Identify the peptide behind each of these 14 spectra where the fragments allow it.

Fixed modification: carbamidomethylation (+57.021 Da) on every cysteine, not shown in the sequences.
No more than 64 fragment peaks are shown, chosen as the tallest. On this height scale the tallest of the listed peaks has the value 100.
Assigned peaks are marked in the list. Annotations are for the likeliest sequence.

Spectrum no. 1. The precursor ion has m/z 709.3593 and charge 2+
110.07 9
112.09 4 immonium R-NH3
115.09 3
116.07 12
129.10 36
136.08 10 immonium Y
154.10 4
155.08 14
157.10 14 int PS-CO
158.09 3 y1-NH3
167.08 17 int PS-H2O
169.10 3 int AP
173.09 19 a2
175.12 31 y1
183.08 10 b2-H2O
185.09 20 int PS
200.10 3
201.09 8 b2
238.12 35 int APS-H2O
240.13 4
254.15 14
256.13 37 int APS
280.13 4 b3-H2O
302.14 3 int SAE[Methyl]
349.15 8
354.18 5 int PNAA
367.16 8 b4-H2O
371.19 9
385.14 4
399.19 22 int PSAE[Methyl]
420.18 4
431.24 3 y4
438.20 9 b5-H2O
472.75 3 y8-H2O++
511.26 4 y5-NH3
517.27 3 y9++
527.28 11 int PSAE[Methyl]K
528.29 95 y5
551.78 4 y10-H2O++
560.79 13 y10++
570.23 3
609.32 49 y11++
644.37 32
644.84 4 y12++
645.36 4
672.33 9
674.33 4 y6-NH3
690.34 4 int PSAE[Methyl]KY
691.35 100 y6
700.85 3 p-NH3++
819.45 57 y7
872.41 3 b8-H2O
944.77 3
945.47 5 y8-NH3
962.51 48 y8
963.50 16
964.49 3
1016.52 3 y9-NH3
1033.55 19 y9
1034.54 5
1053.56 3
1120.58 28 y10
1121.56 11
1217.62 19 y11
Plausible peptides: {"EAPSAE[Methyl]KYPNAAR": 0.90}
Source protein: Elongation factor 1-beta (NCU06035, Q7S4F0); Observed mass: 1416.704 Da

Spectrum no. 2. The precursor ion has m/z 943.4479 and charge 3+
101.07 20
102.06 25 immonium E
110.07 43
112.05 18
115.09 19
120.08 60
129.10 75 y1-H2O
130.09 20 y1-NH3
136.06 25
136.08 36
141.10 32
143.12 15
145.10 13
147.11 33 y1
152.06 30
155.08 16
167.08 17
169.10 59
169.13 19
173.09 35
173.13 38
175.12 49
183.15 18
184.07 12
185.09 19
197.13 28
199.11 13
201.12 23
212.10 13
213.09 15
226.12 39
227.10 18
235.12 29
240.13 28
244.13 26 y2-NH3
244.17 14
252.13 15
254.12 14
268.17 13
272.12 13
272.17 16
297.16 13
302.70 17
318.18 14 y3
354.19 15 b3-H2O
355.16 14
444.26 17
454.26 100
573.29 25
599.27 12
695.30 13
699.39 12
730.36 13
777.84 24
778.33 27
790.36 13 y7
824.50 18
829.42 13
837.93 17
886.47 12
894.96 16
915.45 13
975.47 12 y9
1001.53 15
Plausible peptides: {"RNTASSVATLSS[Phospho]NPDGTLGKVDEEGNK via the M+1 peak": 0.15, "RNTASSVATLS[Phospho]SNPDGTLGKVDEEGNK via the M+1 peak": 0.15, "RNTAS[Phospho]SVATLSSNPDGTLGKVDEEGNK via the M+1 peak": 0.10, "RNTASS[Phospho]VATLSSNPDGTLGKVDEEGNK via the M+1 peak": 0.05, "anything else": 0.55}
Observed mass: 2827.322 Da (M+1 peak)

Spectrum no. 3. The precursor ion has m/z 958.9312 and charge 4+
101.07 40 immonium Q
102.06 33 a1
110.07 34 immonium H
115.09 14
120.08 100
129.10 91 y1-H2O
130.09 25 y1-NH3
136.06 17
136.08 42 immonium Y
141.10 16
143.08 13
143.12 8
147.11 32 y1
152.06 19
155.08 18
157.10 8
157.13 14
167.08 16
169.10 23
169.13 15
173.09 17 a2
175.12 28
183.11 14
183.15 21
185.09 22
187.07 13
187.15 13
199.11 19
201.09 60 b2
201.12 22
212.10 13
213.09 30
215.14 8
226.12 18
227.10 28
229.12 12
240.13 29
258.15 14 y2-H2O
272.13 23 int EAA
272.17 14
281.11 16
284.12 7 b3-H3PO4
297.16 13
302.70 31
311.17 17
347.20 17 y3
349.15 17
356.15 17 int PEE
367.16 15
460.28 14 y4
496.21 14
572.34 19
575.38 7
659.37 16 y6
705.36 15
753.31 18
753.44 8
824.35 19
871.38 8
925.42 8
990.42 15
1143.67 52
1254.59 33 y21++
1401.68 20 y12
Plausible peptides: {"EAT[Phospho]TEGEAAAEAIPEEEEEKHVSYSEYLAQLAEK via the M+1 peak": 0.30, "EATT[Phospho]EGEAAAEAIPEEEEEKHVSYSEYLAQLAEK via the M+1 peak": 0.30, "anything else": 0.40}
Observed mass: 3831.696 Da (M+1 peak)

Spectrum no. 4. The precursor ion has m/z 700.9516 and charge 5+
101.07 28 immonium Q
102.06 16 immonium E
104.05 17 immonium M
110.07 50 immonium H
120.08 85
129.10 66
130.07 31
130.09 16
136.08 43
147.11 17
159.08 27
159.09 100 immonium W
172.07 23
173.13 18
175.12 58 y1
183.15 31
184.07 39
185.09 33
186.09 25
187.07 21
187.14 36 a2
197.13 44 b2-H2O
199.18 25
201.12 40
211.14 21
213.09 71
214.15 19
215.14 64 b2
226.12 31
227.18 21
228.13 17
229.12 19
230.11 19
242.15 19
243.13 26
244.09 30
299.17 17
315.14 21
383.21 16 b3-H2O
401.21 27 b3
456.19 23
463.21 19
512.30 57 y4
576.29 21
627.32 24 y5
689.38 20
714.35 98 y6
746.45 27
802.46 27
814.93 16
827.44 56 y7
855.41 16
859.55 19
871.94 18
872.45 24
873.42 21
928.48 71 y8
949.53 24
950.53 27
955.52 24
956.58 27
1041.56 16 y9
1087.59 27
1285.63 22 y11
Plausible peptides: {"LTWQSIGNVPDMGMTQLNKVDEITISDSHLR via the M+2 peak": 0.40, "LTWQSIGN[Deamidated]VPDMGMTQLNKVDEITISDSHLR via the M+1 peak": 0.20, "LTWQSIGNVPDMGMTQLN[Deamidated]KVDEITISDSHLR via the M+1 peak": 0.20, "LTWQSIGNVPDMGMTQ[Deamidated]LNKVDEITISDSHLR via the M+1 peak": 0.05, "anything else": 0.15}
Source protein: Clock-controlled gene-15 (ccg-15, Q1K6S6); Observed mass: 3499.722 Da (M+2 peak)

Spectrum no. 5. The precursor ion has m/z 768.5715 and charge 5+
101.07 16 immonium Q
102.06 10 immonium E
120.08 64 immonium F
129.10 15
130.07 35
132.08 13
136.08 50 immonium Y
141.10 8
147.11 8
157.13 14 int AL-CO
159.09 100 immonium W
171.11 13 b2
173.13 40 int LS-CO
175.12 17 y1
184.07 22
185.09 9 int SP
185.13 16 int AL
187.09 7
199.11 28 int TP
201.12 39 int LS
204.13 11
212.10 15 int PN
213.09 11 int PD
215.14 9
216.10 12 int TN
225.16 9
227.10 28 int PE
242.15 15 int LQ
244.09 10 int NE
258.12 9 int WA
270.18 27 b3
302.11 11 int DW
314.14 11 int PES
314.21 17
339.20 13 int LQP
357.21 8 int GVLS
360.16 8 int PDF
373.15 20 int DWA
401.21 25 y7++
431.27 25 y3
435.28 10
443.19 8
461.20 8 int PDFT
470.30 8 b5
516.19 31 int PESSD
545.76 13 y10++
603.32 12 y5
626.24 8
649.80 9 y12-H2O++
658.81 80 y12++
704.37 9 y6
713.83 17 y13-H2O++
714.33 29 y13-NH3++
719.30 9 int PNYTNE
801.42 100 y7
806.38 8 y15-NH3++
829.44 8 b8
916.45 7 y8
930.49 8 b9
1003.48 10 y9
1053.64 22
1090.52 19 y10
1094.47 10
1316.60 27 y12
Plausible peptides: {"LGVLSPDFTPNYTNEFLDWALQPESSDPTGDQKR via the M+1 peak": 0.70, "LGVLSPDFTPN[Deamidated]YTNEFLDWALQPESSDPTGDQKR": 0.05, "LGVLSPDFTPNYTN[Deamidated]EFLDWALQPESSDPTGDQKR": 0.05, "anything else": 0.20}
Source protein: 4-amino-5-hydroxymethyl-2-methylpyrimidine phosphate synthase (nmt-1, A7UXC1); Observed mass: 3837.821 Da (M+1 peak)

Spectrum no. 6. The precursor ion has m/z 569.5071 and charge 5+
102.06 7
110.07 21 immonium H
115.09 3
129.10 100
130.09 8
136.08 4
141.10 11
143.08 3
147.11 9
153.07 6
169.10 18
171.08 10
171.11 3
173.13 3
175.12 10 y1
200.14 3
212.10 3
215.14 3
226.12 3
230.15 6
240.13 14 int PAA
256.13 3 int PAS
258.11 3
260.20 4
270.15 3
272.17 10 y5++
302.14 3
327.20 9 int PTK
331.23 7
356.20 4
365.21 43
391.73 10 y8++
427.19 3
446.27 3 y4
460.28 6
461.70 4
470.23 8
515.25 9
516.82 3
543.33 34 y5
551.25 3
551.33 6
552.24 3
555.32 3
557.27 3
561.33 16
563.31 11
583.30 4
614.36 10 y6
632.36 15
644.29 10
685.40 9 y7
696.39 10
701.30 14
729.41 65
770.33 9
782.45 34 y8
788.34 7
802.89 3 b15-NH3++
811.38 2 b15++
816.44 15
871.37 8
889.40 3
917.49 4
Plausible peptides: {"LKSDHHVTVDHAGHSIPTKPAAPASIR via the M+1 peak": 0.90}
Source protein: RNA binding effector protein Scp160 (NCU03897, V5IM50); Observed mass: 2842.499 Da (M+1 peak)

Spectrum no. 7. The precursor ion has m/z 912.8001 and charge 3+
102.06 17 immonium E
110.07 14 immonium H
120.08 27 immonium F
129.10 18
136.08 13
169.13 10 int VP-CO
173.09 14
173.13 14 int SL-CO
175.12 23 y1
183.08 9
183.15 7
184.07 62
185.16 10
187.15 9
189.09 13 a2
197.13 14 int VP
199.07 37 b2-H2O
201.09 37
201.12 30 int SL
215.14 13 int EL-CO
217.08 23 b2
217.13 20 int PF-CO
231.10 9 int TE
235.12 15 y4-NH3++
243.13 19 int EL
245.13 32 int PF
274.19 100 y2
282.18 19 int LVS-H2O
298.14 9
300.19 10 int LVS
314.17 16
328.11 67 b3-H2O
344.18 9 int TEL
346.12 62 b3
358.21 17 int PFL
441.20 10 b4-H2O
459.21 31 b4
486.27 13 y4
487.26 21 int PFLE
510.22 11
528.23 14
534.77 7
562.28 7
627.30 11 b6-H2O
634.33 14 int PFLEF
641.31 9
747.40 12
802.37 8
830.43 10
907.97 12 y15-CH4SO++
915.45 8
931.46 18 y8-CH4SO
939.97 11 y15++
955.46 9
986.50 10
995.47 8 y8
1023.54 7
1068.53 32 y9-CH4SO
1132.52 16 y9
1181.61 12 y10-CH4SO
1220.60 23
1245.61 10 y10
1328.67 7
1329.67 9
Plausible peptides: {"DTELVSLVPFLEFIHTM[Oxidation]NFPDVR via the M+1 peak": 0.90}
Source protein: Mitochondrial import inner membrane translocase subunit tim50 (tim50, Q874C1); Observed mass: 2735.378 Da (M+1 peak)

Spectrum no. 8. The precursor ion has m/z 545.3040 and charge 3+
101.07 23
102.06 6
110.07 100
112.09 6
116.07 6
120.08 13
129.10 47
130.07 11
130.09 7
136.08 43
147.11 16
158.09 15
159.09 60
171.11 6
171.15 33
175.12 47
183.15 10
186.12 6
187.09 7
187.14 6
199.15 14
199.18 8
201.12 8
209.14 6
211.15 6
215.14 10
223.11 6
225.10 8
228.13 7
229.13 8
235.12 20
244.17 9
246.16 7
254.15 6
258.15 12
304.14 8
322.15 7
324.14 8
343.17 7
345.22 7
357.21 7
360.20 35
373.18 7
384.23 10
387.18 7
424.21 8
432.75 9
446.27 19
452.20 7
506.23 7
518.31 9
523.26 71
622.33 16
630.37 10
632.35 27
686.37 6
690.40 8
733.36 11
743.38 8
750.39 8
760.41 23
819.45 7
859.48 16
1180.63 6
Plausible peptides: no confident match
Observed mass: 1632.890 Da

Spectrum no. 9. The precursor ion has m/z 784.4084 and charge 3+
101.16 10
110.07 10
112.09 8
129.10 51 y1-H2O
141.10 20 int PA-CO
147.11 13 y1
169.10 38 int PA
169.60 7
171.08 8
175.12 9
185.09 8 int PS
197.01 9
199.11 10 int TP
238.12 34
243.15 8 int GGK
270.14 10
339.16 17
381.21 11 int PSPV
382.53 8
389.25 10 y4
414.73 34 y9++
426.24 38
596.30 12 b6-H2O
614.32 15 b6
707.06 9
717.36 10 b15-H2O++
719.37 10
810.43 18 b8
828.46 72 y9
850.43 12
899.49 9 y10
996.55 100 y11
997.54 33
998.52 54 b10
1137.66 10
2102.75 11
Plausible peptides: {"KAETPSPVSTPASTPAPEAAAGGKK via the M+1 peak": 0.90}
Source protein: Eukaryotic translation initiation factor 5B (NCU05270, Q7S829); Observed mass: 2350.203 Da (M+1 peak)

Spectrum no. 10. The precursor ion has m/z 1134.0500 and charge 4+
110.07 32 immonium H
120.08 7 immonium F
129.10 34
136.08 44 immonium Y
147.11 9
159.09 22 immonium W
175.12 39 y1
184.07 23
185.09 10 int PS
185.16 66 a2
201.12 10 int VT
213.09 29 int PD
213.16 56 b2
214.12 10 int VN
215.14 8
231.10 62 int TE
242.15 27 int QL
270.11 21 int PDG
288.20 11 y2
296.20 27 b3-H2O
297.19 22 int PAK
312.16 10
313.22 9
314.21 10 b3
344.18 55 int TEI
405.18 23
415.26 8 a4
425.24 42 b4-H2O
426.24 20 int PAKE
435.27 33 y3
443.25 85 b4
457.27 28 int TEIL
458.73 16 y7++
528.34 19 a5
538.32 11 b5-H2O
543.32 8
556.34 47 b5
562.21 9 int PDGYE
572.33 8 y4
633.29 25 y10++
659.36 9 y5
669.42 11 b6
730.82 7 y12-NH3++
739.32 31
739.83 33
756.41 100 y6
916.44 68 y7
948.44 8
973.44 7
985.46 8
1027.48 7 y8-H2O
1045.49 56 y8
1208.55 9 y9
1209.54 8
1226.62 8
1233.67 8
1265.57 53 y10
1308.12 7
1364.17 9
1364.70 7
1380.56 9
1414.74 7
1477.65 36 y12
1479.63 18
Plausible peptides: {"IVTEILPAKEWWDAEQYHQLYLVNNPDGYECPSHFLR via the M+2 peak": 0.40, "IVTEILPAKEWWDAEQ[Deamidated]YHQLYLVNNPDGYECPSHFLR via the M+1 peak": 0.15, "IVTEILPAKEWWDAEQYHQ[Deamidated]LYLVNNPDGYECPSHFLR via the M+1 peak": 0.15, "IVTEILPAKEWWDAEQYHQLYLVNN[Deamidated]PDGYECPSHFLR via the M+1 peak": 0.15, "anything else": 0.15}
Observed mass: 4532.171 Da (M+2 peak)

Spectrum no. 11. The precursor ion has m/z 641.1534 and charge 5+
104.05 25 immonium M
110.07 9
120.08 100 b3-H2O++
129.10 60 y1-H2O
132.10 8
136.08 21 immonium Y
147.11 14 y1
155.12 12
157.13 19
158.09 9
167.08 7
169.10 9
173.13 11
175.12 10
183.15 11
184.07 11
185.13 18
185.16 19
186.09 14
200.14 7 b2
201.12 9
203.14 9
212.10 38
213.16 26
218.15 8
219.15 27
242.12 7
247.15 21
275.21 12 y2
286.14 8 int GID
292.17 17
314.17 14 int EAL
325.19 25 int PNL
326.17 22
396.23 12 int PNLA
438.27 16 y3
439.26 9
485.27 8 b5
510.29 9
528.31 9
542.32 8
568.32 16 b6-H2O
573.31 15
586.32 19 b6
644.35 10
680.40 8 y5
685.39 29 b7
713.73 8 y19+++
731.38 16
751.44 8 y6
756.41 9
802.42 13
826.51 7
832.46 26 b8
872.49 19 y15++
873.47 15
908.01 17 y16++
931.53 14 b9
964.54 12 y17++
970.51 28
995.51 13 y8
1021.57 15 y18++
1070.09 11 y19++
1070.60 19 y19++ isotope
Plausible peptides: {"KAGIDTVFVMPNLAPRPVVTVDEALEYKK via the M+1 peak": 0.98}
Source protein: dihydroorotase (NCU04323, V5IMU0); Observed mass: 3200.731 Da (M+1 peak)

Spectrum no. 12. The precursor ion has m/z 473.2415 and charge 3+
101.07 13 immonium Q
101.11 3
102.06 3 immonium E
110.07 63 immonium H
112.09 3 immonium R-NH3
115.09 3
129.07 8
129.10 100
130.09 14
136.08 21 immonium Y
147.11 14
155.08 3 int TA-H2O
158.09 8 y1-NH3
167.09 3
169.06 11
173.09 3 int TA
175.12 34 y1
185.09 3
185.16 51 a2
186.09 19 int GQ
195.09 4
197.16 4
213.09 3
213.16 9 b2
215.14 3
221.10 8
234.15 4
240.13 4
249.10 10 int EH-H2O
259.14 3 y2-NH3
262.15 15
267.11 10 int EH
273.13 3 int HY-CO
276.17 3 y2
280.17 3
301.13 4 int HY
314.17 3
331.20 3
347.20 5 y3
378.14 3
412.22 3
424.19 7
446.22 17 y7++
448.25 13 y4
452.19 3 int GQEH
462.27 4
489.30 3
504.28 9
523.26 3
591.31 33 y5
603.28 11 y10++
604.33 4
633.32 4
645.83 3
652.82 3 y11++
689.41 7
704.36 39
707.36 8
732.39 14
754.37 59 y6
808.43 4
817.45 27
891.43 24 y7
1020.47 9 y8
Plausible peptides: {"IVGQEHYE[Methyl]TATR": 0.90}
Source protein: ATP synthase subunit beta, mitochondrial (atp-2, P23704); Observed mass: 1416.703 Da

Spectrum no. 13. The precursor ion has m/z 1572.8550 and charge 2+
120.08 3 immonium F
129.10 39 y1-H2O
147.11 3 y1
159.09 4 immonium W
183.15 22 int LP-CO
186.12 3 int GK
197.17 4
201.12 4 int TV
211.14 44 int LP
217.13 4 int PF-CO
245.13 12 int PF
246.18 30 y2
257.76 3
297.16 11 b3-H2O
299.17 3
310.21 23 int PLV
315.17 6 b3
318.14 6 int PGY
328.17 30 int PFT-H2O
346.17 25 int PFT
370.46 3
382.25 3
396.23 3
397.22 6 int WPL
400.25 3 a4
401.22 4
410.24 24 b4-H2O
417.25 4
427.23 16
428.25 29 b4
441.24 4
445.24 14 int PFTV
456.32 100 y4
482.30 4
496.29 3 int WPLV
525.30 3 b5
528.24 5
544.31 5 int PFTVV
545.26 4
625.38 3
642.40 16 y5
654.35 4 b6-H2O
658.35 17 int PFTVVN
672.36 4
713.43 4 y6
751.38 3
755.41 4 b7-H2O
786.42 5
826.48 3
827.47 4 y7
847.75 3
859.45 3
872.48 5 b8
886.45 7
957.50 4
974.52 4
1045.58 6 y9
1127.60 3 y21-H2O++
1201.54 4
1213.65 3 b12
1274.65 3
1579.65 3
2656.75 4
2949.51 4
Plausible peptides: {"EGKLPFTVVNGAPGYINLLDAFNAWPLVK via the M+1 peak": 0.85, "anything else": 0.15}
Source protein: Bifunctional purine biosynthesis protein (ad-5, Q7SDI1); Observed mass: 3143.695 Da (M+1 peak)

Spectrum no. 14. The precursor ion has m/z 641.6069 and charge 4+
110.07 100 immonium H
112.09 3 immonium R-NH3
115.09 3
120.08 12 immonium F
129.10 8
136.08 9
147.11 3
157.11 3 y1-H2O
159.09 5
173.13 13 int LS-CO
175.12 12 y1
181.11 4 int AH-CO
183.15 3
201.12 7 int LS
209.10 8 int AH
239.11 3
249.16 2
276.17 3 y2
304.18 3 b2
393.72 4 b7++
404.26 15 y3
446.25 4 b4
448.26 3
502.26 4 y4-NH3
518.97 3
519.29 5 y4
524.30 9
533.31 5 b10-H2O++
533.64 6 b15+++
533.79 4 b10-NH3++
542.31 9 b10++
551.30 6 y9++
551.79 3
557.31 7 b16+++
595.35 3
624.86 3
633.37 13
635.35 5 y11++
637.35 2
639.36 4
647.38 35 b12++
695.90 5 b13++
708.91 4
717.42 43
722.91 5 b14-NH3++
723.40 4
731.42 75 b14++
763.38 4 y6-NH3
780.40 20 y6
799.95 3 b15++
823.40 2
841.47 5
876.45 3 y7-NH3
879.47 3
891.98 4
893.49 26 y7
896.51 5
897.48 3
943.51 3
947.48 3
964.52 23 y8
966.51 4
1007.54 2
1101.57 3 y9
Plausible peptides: {"RFAAPSRPLSPLPAHALFNDKTR via the M+1 peak": 0.99}
Source protein: Probable ATP-citrate synthase subunit 1 (B14D6.310, Q8X097); Observed mass: 2562.398 Da (M+1 peak)

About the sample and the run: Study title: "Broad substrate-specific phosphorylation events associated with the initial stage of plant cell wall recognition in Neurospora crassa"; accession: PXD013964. Species of origin: Neurospora crassa. The digesting enzyme was trypsin. MS/MS acquired on Q Exactive.